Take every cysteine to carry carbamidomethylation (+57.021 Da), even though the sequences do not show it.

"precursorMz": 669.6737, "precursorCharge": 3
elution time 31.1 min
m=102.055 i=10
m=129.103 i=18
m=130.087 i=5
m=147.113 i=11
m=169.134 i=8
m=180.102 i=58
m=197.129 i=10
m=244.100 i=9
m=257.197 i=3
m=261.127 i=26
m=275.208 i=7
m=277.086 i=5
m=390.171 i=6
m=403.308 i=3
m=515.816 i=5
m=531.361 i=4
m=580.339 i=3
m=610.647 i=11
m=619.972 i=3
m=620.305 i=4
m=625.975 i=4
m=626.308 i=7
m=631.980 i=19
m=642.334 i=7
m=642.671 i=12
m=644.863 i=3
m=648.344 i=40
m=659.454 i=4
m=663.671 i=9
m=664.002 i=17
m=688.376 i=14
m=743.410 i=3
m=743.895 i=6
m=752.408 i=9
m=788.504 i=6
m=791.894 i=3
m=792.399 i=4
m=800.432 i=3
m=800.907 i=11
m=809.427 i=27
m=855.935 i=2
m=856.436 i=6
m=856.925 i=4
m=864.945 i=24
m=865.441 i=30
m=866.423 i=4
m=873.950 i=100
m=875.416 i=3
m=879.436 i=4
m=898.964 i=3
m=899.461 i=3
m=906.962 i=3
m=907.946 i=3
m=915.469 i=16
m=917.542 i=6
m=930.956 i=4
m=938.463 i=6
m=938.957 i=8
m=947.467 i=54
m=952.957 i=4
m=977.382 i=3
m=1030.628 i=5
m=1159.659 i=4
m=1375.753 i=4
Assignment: IM[+15.9949]ENQSEELEEKQKKK
Confidence: 99%
Close rivals: none in contention
PTMs: oxidation on M2; Elemental formula: C83H143N23O32S; Measured neutral mass: 2005.999 Da
Fragment ions: 102.06 = E immonium, 129.10 = y1-H2O, 130.09 = y1-NH3, 147.11 = y1, 197.13 = b2-CH4SO, 257.20 = y2-H2O, 261.13 = b2, 275.21 = y2, 277.09 = int. M[+15.9949]E, 390.17 = b3, 403.31 = y3, 515.82 = y8(2+), 531.36 = y4, 580.34 = y9(2+), 631.98 = y15(3+), 644.86 = y10(2+), 648.34 = precursor-CH4SO(3+), 659.45 = y5, 663.67 = precursor-H2O(3+), 664.00 = precursor-NH3(3+), 688.38 = y11(2+), 743.90 = y12-NH3(2+), 752.41 = y12(2+), 788.50 = y6, 800.91 = y13-NH3(2+), 809.43 = y13(2+), 864.95 = y14-H2O(2+), 865.44 = y14-NH3(2+), 873.95 = y14(2+), 915.47 = y15-CH4SO(2+), 917.54 = y7, 930.96 = b15(2+), 938.46 = y15-H2O(2+), 938.96 = y15-NH3(2+), 947.47 = y15(2+), 977.38 = b8, 1030.63 = y8, 1159.66 = y9, 1375.75 = y11

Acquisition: The sample: material: tempeh; extract: SDS lysate, S-Trap tryptic peptides. The proteins were cleaved with trypsin. Note that the data were acquired on Orbitrap Exploris 480 with HCD fragmentation.